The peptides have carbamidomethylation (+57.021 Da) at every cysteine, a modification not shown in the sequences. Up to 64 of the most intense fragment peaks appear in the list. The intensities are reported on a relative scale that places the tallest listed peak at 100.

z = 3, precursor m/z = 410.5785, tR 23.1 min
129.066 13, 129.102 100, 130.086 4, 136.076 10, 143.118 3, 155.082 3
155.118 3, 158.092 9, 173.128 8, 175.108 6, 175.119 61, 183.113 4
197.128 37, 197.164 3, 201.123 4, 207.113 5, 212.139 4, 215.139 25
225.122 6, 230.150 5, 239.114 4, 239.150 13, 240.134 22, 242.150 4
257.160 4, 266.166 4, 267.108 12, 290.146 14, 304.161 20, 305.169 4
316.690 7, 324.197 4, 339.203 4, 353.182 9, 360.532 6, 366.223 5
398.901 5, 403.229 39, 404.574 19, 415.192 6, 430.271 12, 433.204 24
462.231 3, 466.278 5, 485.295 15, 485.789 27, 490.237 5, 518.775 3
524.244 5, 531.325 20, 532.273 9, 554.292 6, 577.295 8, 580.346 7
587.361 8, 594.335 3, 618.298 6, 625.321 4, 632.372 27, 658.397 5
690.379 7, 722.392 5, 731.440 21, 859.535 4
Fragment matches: 175.119 is y1, 290.146 is y2, 403.229 is y3, 531.325 is y4, 266.166 is y4²⁺, 632.372 is y5, 316.690 is y5²⁺, 731.440 is y6, 366.223 is y6²⁺, 859.535 is y7, 430.271 is y7²⁺, 158.092 is y1-NH3, 257.160 is y4-H2O²⁺, 485.295 is y8-H2O²⁺, 485.789 is y8-NH3²⁺, 225.122 is b2-H2O, 353.182 is b3-H2O, 580.346 is b5-H2O, 215.139 is a2, 404.574 is precursor-H2O³⁺, 173.128 is internal VT-CO, 183.113 is internal VT-H2O, 201.123 is internal VT, 212.139 is internal TK-H2O, 230.150 is internal TK, 242.150 is internal IQ
Peptide candidates: {"EIQKVTKLDR": 0.99}
Modified residues: none
Molecular formula: C53H96N16O17
Monoisotopic mass: 1228.7139 Da
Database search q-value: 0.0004
Precursor neutral mass: 1228.714 Da
Order not fixed by the main ion series: E1-Q3

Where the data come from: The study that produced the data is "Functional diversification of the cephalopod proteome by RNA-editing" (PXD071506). Organisms in this study: Homo sapiens and Doryteuthis pealeii. Peptides were generated by digestion with trypsin. Mass spectrometer Orbitrap Exploris 480, fragmentation HCD.